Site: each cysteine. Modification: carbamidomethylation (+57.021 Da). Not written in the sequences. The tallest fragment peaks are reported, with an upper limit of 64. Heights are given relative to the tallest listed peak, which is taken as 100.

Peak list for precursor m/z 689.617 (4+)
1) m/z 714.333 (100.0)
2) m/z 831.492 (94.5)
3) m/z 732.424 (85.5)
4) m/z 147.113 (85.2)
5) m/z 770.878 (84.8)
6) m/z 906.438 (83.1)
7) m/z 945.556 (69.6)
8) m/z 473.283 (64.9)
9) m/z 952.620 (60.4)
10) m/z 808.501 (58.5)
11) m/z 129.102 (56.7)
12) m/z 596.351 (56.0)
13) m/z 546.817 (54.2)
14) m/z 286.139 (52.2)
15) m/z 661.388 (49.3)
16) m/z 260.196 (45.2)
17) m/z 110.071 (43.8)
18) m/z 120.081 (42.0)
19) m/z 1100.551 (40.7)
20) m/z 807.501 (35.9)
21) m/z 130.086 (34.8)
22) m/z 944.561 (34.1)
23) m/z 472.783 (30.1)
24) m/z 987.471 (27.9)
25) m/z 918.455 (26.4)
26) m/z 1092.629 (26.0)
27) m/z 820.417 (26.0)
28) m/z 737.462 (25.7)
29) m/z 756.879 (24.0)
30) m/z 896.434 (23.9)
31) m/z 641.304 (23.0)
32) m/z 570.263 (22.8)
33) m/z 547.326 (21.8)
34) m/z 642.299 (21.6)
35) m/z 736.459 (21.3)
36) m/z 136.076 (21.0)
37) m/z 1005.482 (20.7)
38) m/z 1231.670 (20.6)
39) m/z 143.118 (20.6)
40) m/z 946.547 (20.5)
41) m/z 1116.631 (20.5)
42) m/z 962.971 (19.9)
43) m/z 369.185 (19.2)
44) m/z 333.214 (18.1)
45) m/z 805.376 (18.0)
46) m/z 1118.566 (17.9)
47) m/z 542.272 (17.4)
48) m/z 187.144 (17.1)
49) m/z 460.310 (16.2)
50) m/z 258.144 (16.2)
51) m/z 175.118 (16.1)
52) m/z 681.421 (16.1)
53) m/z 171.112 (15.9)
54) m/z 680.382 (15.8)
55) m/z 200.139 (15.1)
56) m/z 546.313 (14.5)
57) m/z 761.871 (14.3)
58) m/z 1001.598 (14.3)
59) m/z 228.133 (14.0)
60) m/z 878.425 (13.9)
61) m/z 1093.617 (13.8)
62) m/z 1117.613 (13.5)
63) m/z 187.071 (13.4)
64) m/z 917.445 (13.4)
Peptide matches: {"RPDKHFDPFTEGIVDGIVANTLSVK": "99%"}
Formula: C124H195N33O38 | Theoretical neutral mass: 2754.4341 Da | Cleavages seen: 12 of 24 | Neutral mass: 2754.439 Da | Order not shown by the fragments: R1-D3, K4-D7, P8-G12, N20-L22, S23-V24
Ion assignments: 110.071 (immonium H); 120.081 (immonium F); 129.102 (y1-H2O); 130.086 (y1-NH3); 143.118 (internal GI-CO); 147.113 (y1); 171.112 (internal GI); 333.214 (y3); 369.185 (b3); 472.783 (y9^2); 661.388 (y6); 714.333 (b12^2); 732.424 (y7); 761.871 (b13-H2O^2); 770.878 (b13^2); 820.417 (b14^2); 831.492 (y8); 878.425 (b7-H2O); 896.434 (b7); 906.438 (b16^2); 944.561 (y9); 962.971 (b17^2); 1001.598 (y10); 1116.631 (y11)
Looks chimeric with: ADVFHAYLSLLK (2+), giving 187.071 (b2); 260.196 (y2); 286.139 (b3); 460.310 (y4); 570.263 (b5); 641.304 (b6); 736.459 (y6); 807.501 (y7); 917.445 (b8)

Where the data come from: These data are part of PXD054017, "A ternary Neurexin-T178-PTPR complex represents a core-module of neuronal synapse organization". The study covers Mus musculus and Rattus norvegicus. The sample: material: brain membrane fraction; treatment: none (input membranes); method: Q Exactive HF-X, HCD top25. For digestion, trypsin was used. Fragmentation by HCD.